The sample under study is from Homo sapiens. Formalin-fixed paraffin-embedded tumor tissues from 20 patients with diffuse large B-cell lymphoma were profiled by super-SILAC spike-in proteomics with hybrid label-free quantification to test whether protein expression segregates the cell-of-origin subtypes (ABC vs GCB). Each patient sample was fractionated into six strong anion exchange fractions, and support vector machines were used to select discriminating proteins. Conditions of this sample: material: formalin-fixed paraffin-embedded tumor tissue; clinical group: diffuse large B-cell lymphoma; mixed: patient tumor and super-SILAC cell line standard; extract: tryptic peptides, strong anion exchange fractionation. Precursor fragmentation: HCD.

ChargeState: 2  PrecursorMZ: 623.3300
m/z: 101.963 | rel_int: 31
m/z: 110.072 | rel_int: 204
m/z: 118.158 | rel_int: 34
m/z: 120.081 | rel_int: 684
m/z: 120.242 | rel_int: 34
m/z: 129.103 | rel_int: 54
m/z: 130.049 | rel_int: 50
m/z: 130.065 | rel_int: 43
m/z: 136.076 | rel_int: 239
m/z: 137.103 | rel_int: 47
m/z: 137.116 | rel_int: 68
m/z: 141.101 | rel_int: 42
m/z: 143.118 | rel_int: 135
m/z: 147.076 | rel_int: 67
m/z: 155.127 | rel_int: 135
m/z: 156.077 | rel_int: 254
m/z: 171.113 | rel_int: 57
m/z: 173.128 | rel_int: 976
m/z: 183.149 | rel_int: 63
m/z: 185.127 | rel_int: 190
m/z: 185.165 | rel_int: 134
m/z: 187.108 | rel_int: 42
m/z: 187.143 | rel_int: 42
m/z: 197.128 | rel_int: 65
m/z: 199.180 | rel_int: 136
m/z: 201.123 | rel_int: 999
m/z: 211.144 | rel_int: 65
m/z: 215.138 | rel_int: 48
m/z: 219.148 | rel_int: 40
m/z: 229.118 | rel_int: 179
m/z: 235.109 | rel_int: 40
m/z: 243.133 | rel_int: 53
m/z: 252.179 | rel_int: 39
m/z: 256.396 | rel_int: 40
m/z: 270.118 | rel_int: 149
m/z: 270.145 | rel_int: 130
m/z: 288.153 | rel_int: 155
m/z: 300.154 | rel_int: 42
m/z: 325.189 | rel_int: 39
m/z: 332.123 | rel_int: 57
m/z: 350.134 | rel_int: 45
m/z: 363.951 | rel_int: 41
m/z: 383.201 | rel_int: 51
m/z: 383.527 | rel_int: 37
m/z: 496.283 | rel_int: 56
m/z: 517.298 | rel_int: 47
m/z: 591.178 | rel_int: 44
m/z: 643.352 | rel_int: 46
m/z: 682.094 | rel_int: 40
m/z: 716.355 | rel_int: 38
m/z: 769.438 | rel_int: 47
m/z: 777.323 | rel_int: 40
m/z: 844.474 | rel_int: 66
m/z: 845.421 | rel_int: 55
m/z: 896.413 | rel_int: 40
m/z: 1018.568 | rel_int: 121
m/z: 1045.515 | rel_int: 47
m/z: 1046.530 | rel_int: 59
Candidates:
* SLSLDSFLLNH, 99%
Molecular formula: C56H88N14O18; Mass error: +4.3 ppm; Protein's organism: Homo sapiens
Ion assignments:
m/z: 101.963 | rel_int: 31 | label: unassigned
m/z: 110.072 | rel_int: 204 | label: imm(H)
m/z: 118.158 | rel_int: 34 | label: unassigned
m/z: 120.081 | rel_int: 684 | label: imm(F)
m/z: 120.242 | rel_int: 34 | label: unassigned
m/z: 129.103 | rel_int: 54 | label: unassigned
m/z: 130.049 | rel_int: 50 | label: unassigned
m/z: 130.065 | rel_int: 43 | label: unassigned
m/z: 136.076 | rel_int: 239 | label: unassigned
m/z: 137.103 | rel_int: 47 | label: unassigned
m/z: 137.116 | rel_int: 68 | label: unassigned
m/z: 141.101 | rel_int: 42 | label: unassigned
m/z: 143.118 | rel_int: 135 | label: unassigned
m/z: 147.076 | rel_int: 67 | label: unassigned
m/z: 155.127 | rel_int: 135 | label: unassigned
m/z: 156.077 | rel_int: 254 | label: y1
m/z: 171.113 | rel_int: 57 | label: unassigned
m/z: 173.128 | rel_int: 976 | label: a2
m/z: 183.149 | rel_int: 63 | label: unassigned
m/z: 185.127 | rel_int: 190 | label: unassigned
m/z: 185.165 | rel_int: 134 | label: unassigned
m/z: 187.108 | rel_int: 42 | label: unassigned
m/z: 187.143 | rel_int: 42 | label: unassigned
m/z: 197.128 | rel_int: 65 | label: unassigned
m/z: 199.180 | rel_int: 136 | label: unassigned
m/z: 201.123 | rel_int: 999 | label: b2
m/z: 211.144 | rel_int: 65 | label: unassigned
m/z: 215.138 | rel_int: 48 | label: unassigned
m/z: 219.148 | rel_int: 40 | label: unassigned
m/z: 229.118 | rel_int: 179 | label: internal-LD
m/z: 235.109 | rel_int: 40 | label: unassigned
m/z: 243.133 | rel_int: 53 | label: unassigned
m/z: 252.179 | rel_int: 39 | label: unassigned
m/z: 256.396 | rel_int: 40 | label: unassigned
m/z: 270.118 | rel_int: 149 | label: y2
m/z: 270.145 | rel_int: 130 | label: b3-H2O
m/z: 288.153 | rel_int: 155 | label: b3
m/z: 300.154 | rel_int: 42 | label: unassigned
m/z: 325.189 | rel_int: 39 | label: unassigned
m/z: 332.123 | rel_int: 57 | label: internal-DSF-H2O
m/z: 350.134 | rel_int: 45 | label: internal-DSF
m/z: 363.951 | rel_int: 41 | label: unassigned
m/z: 383.201 | rel_int: 51 | label: y3
m/z: 383.527 | rel_int: 37 | label: unassigned
m/z: 496.283 | rel_int: 56 | label: y4
m/z: 517.298 | rel_int: 47 | label: unassigned
m/z: 591.178 | rel_int: 44 | label: unassigned
m/z: 643.352 | rel_int: 46 | label: y5
m/z: 682.094 | rel_int: 40 | label: unassigned
m/z: 716.355 | rel_int: 38 | label: unassigned
m/z: 769.438 | rel_int: 47 | label: unassigned
m/z: 777.323 | rel_int: 40 | label: unassigned
m/z: 844.474 | rel_int: 66 | label: unassigned
m/z: 845.421 | rel_int: 55 | label: unassigned
m/z: 896.413 | rel_int: 40 | label: unassigned
m/z: 1018.568 | rel_int: 121 | label: unassigned
m/z: 1045.515 | rel_int: 47 | label: y9
m/z: 1046.530 | rel_int: 59 | label: unassigned